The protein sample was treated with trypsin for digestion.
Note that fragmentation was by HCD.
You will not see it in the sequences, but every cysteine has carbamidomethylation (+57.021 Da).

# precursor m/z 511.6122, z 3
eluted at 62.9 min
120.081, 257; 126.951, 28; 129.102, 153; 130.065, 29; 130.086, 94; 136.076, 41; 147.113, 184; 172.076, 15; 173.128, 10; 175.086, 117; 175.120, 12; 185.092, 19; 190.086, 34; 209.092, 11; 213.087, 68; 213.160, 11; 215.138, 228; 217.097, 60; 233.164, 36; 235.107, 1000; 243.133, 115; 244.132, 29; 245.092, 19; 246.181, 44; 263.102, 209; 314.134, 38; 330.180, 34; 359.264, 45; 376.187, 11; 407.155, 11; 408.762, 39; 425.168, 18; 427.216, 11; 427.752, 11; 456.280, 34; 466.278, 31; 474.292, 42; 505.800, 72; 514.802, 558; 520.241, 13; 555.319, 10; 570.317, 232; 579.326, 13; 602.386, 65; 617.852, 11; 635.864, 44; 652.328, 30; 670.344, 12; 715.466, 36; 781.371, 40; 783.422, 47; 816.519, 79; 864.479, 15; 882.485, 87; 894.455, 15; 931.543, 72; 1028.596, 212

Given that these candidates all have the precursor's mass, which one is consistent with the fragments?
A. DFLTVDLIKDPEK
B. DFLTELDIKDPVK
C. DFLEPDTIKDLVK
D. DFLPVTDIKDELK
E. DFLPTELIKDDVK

C - DFLEPDTIKDLVK.

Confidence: 99%
Peak annotations: 235.107 [a2], 514.802 [y9^2+], 120.081 [imm F], 570.317 [y10-H2O^2+], 215.138 [internal TI], 1028.596 [y9], 263.102 [b2], 147.113 [y1], 129.102 [y1-H2O], 243.133 [internal LE], 130.086 [y1-NH3], 816.519 [y7], 505.800 [y9-H2O^2+], 931.543 [y8], 213.087 [internal PD], 602.386 [y5], 359.264 [y3], 246.181 [y2], 635.864 [y11^2+], 474.292 [y4], 408.762 [y7^2+], 314.134 [internal PDT], 715.466 [y6], 456.280 [y4-H2O], 466.278 [y8^2+], 245.092 [b2-H2O], 185.092 [internal PD-CO], 579.326 [y10^2+], 670.344 [internal PDTIKD], 376.187 [b3], 427.216 [internal PDTI], 213.160 [internal LV]